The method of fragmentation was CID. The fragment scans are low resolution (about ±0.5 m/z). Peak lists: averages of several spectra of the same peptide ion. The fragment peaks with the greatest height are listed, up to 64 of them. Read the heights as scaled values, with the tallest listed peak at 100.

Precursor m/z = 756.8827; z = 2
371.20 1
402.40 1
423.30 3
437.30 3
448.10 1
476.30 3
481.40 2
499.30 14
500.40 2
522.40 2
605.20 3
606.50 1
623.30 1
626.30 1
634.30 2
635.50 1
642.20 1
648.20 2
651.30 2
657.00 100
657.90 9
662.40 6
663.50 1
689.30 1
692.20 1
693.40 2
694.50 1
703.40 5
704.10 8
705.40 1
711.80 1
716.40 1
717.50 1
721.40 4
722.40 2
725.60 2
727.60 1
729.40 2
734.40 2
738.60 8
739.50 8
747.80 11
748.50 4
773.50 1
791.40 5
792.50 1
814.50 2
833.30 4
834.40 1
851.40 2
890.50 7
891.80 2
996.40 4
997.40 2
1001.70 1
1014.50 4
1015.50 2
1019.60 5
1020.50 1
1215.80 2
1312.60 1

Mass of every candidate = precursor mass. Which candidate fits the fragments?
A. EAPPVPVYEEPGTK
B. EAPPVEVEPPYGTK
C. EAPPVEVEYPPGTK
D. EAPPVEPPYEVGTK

EAPPVEVEYPPGTK, listed as C.

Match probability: 99%
Ions assigned: 657.00 y(12)++ | 499.30 y(5)+ | 747.80 precursor-H2O++ | 890.50 y(8)+ | 662.40 y(6)+ | 1019.60 y(9)+ | 791.40 y(7)+ | 1014.50 b(9)+ | 996.40 b(9)-H2O+ | 833.30 b(8)-H2O+ | 605.20 b(6)-H2O+ | 476.30 b(5)-H2O+ | 722.40 b(7)+ | 1215.80 y(11)+ | 481.40 y(5)-H2O+ | 500.40 y(5)+ isotope | 997.40 b(9)-H2O+ isotope | 1015.50 b(9)+ isotope | 792.50 y(7)+ isotope | 663.50 y(6)+ isotope | 1020.50 y(9)+ isotope | 834.40 b(8)-H2O+ isotope